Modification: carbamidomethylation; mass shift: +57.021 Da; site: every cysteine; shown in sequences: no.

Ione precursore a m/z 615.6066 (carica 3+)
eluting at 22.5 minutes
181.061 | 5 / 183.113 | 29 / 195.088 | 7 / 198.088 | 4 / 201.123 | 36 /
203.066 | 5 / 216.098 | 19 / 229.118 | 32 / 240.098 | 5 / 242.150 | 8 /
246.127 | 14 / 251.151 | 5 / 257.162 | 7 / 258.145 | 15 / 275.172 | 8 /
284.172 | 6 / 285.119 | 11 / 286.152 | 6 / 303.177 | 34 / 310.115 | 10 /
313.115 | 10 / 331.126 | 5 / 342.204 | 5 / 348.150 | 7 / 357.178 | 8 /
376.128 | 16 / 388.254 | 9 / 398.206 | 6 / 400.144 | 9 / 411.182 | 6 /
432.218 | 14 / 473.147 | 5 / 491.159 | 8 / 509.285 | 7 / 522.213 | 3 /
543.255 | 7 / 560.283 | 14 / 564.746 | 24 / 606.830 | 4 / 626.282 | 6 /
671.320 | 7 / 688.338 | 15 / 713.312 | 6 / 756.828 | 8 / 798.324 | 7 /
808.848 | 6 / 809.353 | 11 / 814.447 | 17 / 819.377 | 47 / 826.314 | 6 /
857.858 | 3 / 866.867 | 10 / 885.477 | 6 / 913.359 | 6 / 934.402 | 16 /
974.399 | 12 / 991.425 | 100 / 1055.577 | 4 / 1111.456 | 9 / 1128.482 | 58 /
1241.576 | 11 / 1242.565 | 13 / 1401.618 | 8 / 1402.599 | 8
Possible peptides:
1. LDSQCLHGDMQQEQR, confident
Modifications: only the fixed ones; Chemical formula: C72H117N25O28S2; Monoisotopic mass: 1843.7941 Da; Mass error: +2.1 ppm; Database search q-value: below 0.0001; From protein: RNA helicase (LMXM_05_0140, E9AKB8); Protein's organism: Leishmania mexicana; Precursor neutral mass: 1843.798 Da; Residues whose order the peaks leave open: L1-D2, S3-C5, Q14-R15
Peaks accounted for: 195.088 -> internal HG, 198.088 -> internal SQ-H2O, 201.123 -> a2, 203.066 -> internal DS, 216.098 -> internal SQ, 229.118 -> b2, 251.151 -> internal LH, 286.152 -> y2-NH3, 303.177 -> y2, 310.115 -> internal HGD, 313.115 -> internal DSQ-H2O, 331.126 -> internal DSQ, 376.128 -> internal SQC, 411.182 -> internal CLH, 432.218 -> y3, 543.255 -> y4-NH3, 560.283 -> y4, 564.746 -> y9++, 688.338 -> y5, 808.848 -> y13++, 819.377 -> y6, 934.402 -> y7, 974.399 -> y8-NH3, 991.425 -> y8, 1111.456 -> y9-NH3, 1128.482 -> y9, 1241.576 -> y10

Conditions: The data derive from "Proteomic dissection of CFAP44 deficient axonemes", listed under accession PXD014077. The sample analysed here came from Leishmania mexicana MHOM/GT/2001/U1103. Sample conditions: strain: MHOM/GT/2001/U1103 Cas9 T7; material: flagellar skeletons (axonemes) of promastigotes; genotype: parental (Cas9 T7); extract: detergent- and salt-insoluble flagellar skeleton fraction. Proteins were digested with trypsin. Spectra were acquired by HCD fragmentation; the instrument was Q Exactive.